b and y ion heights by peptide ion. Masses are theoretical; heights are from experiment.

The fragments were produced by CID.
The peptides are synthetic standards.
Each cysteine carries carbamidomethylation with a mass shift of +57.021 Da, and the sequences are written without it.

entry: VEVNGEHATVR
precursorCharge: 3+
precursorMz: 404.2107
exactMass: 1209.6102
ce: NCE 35
mz: [175.119, 188.121, 223.640, 229.118, 274.187, 292.169, 328.187, 356.690, 375.235, 385.201, 418.698, 442.223, 442.230, 446.272, 469.222, 491.757, 499.251, 518.757, 556.278, 583.331, 628.294, 712.374, 765.353, 769.395, 883.438, 937.437, 982.506]
rel: [6, 1, 1, 479, 4, 1, 44, 6, 21, 66, 4, 9, 9, 36, 1, 742, 2, 1, 999, 28, 2, 4, 1, 19, 4, 2, 1]
label: ["y1", "y3^2", "y4^2", "b2", "y2", "y5^2", "b3", "y6^2", "y3", "y7^2", "b8^2", "y8^2", "b4", "y4", "b9^2", "y9^2", "b5", "b10^2", "y10^2", "y5", "b6", "y6", "b7", "y7", "y8", "b9", "y9"]

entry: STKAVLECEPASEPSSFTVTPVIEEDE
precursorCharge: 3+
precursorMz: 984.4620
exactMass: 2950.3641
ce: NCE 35
mz: [317.182, 365.211, 388.219, 392.130, 445.226, 487.287, 521.173, 558.274, 593.792, 600.372, 634.257, 637.308, 701.830, 729.414, 733.325, 750.356, 793.872, 830.378, 837.388, 889.445, 910.922, 931.425, 1018.487, 1030.494, 1110.031, 1131.542, 1186.577, 1273.609, 1278.610, 1365.642, 1382.150, 1452.674, 1499.705, 1549.727, 1678.769, 1836.839]
rel: [5, 5, 3, 11, 7, 29, 51, 13, 13, 41, 47, 34, 53, 45, 13, 21, 36, 298, 47, 43, 98, 999, 89, 44, 13, 60, 25, 21, 15, 11, 22, 5, 4, 46, 5, 1]
label: ["b3", "b7^2", "b4", "y3", "b8^2", "b5", "y4", "b10^2", "b11^2", "b6", "y5", "b12^2", "b13^2", "b7", "y6", "b14^2", "b15^2", "y7", "b16^2", "b8", "b17^2", "y8", "b9", "y9", "b21^2", "y10", "b11", "b12", "y11", "y12", "y25^2", "y13", "b14", "y14", "y15", "y17"]

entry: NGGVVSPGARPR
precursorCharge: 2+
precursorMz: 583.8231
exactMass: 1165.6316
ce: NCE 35
mz: [172.072, 175.119, 229.093, 272.172, 327.196, 328.162, 370.712, 420.246, 427.230, 428.273, 469.780, 498.291, 499.310, 514.262, 526.802, 556.331, 611.315, 653.384, 668.336, 739.373, 740.416, 839.485, 895.474, 938.553, 992.527, 995.574, 1052.596]
rel: [128, 47, 862, 341, 306, 547, 413, 289, 75, 64, 157, 344, 52, 98, 228, 114, 81, 999, 12, 28, 813, 562, 377, 31, 76, 21, 3]
label: ["b2", "y1", "b3", "y2", "y6^2", "b4", "y7^2", "y8^2", "b5", "y3", "y9^2", "y10^2", "y4", "b6", "y11^2", "y5", "b7", "y6", "b8", "b9", "y7", "y8", "b10", "y9", "b11", "y10", "y11"]

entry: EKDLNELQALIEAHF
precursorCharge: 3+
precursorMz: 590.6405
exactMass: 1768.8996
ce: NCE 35
mz: [166.086, 187.090, 252.116, 258.145, 303.145, 308.658, 365.174, 365.200, 373.172, 374.182, 400.719, 421.716, 464.748, 485.746, 486.256, 503.225, 521.264, 521.290, 577.806, 600.299, 616.309, 634.348, 642.833, 698.870, 699.375, 729.341, 729.393, 734.388, 756.888, 800.430, 802.918, 842.425, 928.489, 970.484, 1041.521, 1041.573, 1154.605]
rel: [7, 1, 6, 9, 44, 47, 59, 59, 9, 103, 54, 38, 98, 164, 89, 366, 249, 249, 380, 22, 646, 229, 28, 115, 115, 313, 313, 45, 10, 287, 999, 56, 132, 58, 74, 74, 17]
label: ["y1", "b3^2", "y4^2", "b2", "y2", "y5^2", "b6^2", "y6^2", "b3", "y3", "y7^2", "b7^2", "y8^2", "b8^2", "b4", "y4", "b9^2", "y9^2", "b10^2", "b5", "y5", "b11^2", "y11^2", "b12^2", "y12^2", "b6", "y6", "b13^2", "y13^2", "y7", "b14^2", "b7", "y8", "b8", "b9", "y9", "b10"]

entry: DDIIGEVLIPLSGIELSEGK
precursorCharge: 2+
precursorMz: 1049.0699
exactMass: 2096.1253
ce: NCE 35
mz: [333.177, 344.145, 420.209, 457.229, 514.251, 533.293, 565.309, 643.293, 662.336, 678.393, 742.362, 775.420, 832.441, 855.446, 877.501, 919.473, 934.043, 968.530, 991.556, 1032.557, 1065.583, 1129.610, 1178.667, 1242.694, 1265.699, 1322.720, 1355.778, 1435.804, 1454.846, 1564.847, 1583.889, 1640.911, 1677.931, 1753.995, 1764.963, 1894.005, 1951.027]
rel: [1, 3, 6, 4, 5, 5, 1, 16, 15, 1, 60, 3, 36, 222, 10, 27, 2, 498, 1, 12, 3, 999, 8, 177, 21, 1, 107, 9, 33, 5, 7, 21, 11, 2, 6, 7, 5]
label: ["y3", "b3", "y4", "b4", "b5", "y5", "y11^2", "b6", "y6", "y13^2", "b7", "y7", "y8", "b8", "y17^2", "y9", "y18^2", "b9", "y19^2", "y10", "b10", "y11", "b11", "y12", "b12", "b13", "y13", "b14", "y14", "b15", "y15", "y16", "b16", "y17", "b17", "b18", "b19"]

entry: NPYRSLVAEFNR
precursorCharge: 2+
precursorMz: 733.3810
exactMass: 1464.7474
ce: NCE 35
mz: [212.103, 289.162, 366.195, 368.193, 375.166, 415.730, 436.230, 451.248, 468.251, 515.769, 531.267, 546.301, 565.273, 589.304, 618.299, 627.833, 636.310, 646.325, 676.359, 735.378, 830.452, 848.462, 901.489, 935.495, 1030.532, 1091.596, 1177.600, 1254.659, 1291.643]
rel: [20, 55, 7, 8, 120, 16, 704, 15, 3, 96, 217, 203, 232, 87, 220, 135, 477, 30, 232, 23, 364, 306, 233, 717, 999, 71, 157, 8, 246]
label: ["b2", "y2", "b6^2", "y6^2", "b3", "b7^2", "y3", "b8^2", "y8^2", "b9^2", "b4", "y9^2", "y4", "b10^2", "b5", "y10^2", "y5", "b11^2", "y11^2", "y6", "b7", "y7", "b8", "y8", "b9", "y9", "b10", "y10", "b11"]

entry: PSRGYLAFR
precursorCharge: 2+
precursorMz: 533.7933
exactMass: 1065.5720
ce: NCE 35
mz: [175.119, 185.092, 281.143, 322.187, 335.190, 337.685, 341.193, 363.700, 373.203, 393.224, 398.215, 441.751, 446.737, 485.267, 506.309, 561.278, 669.372, 674.362, 726.393, 745.399, 882.494, 892.468, 969.526]
rel: [371, 51, 13, 75, 34, 19, 212, 10, 50, 149, 57, 265, 71, 152, 176, 94, 124, 248, 999, 660, 5, 828, 6]
label: ["y1", "b2", "b5^2", "y2", "y5^2", "b6^2", "b3", "y6^2", "b7^2", "y3", "b4", "y7^2", "b8^2", "y8^2", "y4", "b5", "y5", "b6", "y6", "b7", "y7", "b8", "y8"]

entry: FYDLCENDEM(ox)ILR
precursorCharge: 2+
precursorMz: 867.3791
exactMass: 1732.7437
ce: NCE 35
mz: [288.203, 311.139, 401.287, 426.166, 453.721, 539.250, 548.323, 598.258, 654.800, 677.365, 699.281, 712.313, 792.392, 793.845, 828.323, 906.435, 942.366, 1035.478, 1057.393, 1186.436, 1195.508, 1308.592, 1333.471, 1423.619, 1446.555, 1559.639, 1586.682]
rel: [83, 75, 122, 525, 3, 95, 127, 91, 118, 224, 138, 106, 221, 99, 159, 433, 51, 624, 140, 47, 999, 262, 102, 378, 106, 229, 2]
label: ["y2", "b2", "y3", "b3", "y7^2", "b4", "y4", "y9^2", "y10^2", "y5", "b5", "y11^2", "y6", "y12^2", "b6", "y7", "b7", "y8", "b8", "b9", "y9", "y10", "b10", "y11", "b11", "b12", "y12"]

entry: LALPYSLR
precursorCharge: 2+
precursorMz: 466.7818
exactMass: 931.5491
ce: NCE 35
mz: [175.119, 185.128, 269.653, 374.721, 375.235, 395.265, 410.240, 538.298, 558.329, 635.351, 645.361, 748.435, 758.445, 819.472]
rel: [1, 3, 1, 13, 974, 14, 3, 56, 9, 999, 6, 370, 6, 36]
label: ["y1", "b2", "y4^2", "y6^2", "y3", "b4", "y7^2", "y4", "b5", "y5", "b6", "y6", "b7", "y7"]

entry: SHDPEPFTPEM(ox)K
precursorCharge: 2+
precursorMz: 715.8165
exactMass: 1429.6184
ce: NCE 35
mz: [225.098, 294.148, 340.125, 423.191, 456.198, 504.725, 520.244, 546.258, 566.221, 569.246, 603.771, 621.291, 642.764, 663.273, 672.300, 768.360, 810.342, 865.412, 911.389, 994.455, 1008.442, 1091.508, 1137.485, 1206.535, 1284.520]
rel: [195, 171, 673, 102, 308, 67, 495, 32, 225, 395, 140, 133, 401, 282, 479, 130, 117, 535, 483, 76, 66, 999, 129, 432, 90]
label: ["b2", "y2", "b3", "y3", "b8^2", "b9^2", "y4", "y9^2", "b5", "b10^2", "y10^2", "y5", "b11^2", "b6", "y11^2", "y6", "b7", "y7", "b8", "y8", "b9", "y9", "b10", "y10", "b11"]

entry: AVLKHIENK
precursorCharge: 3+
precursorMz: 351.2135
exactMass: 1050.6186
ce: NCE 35
mz: [131.081, 147.113, 171.113, 195.603, 252.145, 261.156, 275.179, 284.197, 320.674, 384.722, 390.198, 396.242, 412.292, 441.264, 453.264, 490.798, 503.282, 549.351, 640.341, 662.435, 768.436, 791.477]
rel: [1, 19, 110, 1, 66, 53, 19, 9, 33, 85, 30, 46, 22, 999, 49, 108, 47, 21, 83, 3, 2, 1]
label: ["y2^2", "y1", "b2", "y3^2", "y4^2", "y2", "b5^2", "b3", "y5^2", "y6^2", "y3", "b7^2", "b4", "y7^2", "b8^2", "y8^2", "y4", "b5", "y5", "b6", "y6", "b7"]

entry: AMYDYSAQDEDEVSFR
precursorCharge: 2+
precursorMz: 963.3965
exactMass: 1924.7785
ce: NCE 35
mz: [322.187, 366.148, 409.219, 481.175, 508.288, 562.746, 598.265, 637.330, 641.781, 644.238, 723.313, 731.271, 752.357, 802.308, 862.358, 881.400, 930.366, 996.427, 1045.393, 1124.485, 1174.436, 1195.523, 1282.555, 1289.463, 1418.505, 1445.618, 1517.574, 1560.645, 1604.606, 1723.708, 1751.674]
rel: [63, 28, 552, 107, 194, 3, 28, 189, 9, 169, 63, 135, 251, 158, 451, 244, 298, 807, 105, 664, 122, 719, 999, 96, 124, 259, 433, 169, 68, 31, 48]
label: ["y2", "b3", "y3", "b4", "y4", "y9^2", "y10^2", "y5", "y11^2", "b5", "y12^2", "b6", "y6", "b7", "y14^2", "y7", "b8", "y8", "b9", "y9", "b10", "y10", "y11", "b11", "b12", "y12", "b13", "y13", "b14", "y14", "b15"]

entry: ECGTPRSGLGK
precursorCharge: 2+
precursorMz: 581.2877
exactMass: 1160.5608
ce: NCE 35
mz: [204.134, 231.140, 290.081, 317.218, 347.102, 351.155, 357.716, 374.240, 408.240, 436.751, 448.150, 461.272, 479.724, 508.235, 516.766, 545.202, 617.373, 701.304, 714.426, 788.336, 815.473, 845.357, 872.495, 958.441, 1015.463, 1032.526]
rel: [99, 4, 46, 21, 44, 19, 87, 86, 37, 117, 53, 85, 51, 154, 999, 182, 38, 164, 761, 37, 111, 62, 400, 149, 265, 30]
label: ["y2", "y5^2", "b2", "y3", "b3", "b6^2", "y7^2", "y4", "y8^2", "y9^2", "b4", "y5", "b9^2", "b10^2", "y10^2", "b5", "y6", "b6", "y7", "b7", "y8", "b8", "y9", "b9", "b10", "y10"]

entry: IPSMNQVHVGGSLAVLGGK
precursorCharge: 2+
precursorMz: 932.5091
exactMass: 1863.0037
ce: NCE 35
mz: [261.156, 298.176, 374.240, 401.245, 429.217, 473.308, 479.290, 532.271, 543.260, 544.345, 547.819, 597.354, 604.298, 657.429, 661.383, 671.318, 696.359, 718.404, 744.461, 745.893, 770.387, 783.925, 801.483, 802.435, 827.441, 830.946, 858.504, 859.456, 875.967, 907.445, 957.573, 1006.514, 1063.535, 1094.632, 1120.557, 1193.700, 1207.589, 1320.673, 1321.759, 1391.710, 1435.802, 1490.778, 1566.842, 1603.862, 1653.874, 1660.884, 1717.905, 1750.927]
rel: [17, 16, 173, 11, 27, 86, 13, 10, 44, 110, 18, 14, 19, 128, 55, 86, 129, 118, 67, 101, 156, 112, 176, 93, 485, 31, 999, 381, 668, 218, 311, 565, 102, 893, 28, 247, 59, 72, 102, 144, 96, 301, 16, 178, 62, 36, 11, 3]
label: ["y3", "b3", "y4", "y9^2", "b4", "y5", "y11^2", "b10^2", "b5", "y6", "y12^2", "y13^2", "b12^2", "y7", "y14^2", "b6", "b14^2", "y15^2", "y8", "b15^2", "b7", "y16^2", "y9", "b16^2", "y17^2", "b17^2", "y10", "b18^2", "y18^2", "b8", "y11", "b9", "b10", "y12", "b11", "y13", "b12", "b13", "y14", "b14", "y15", "b15", "y16", "b16", "y17", "b17", "b18", "y18"]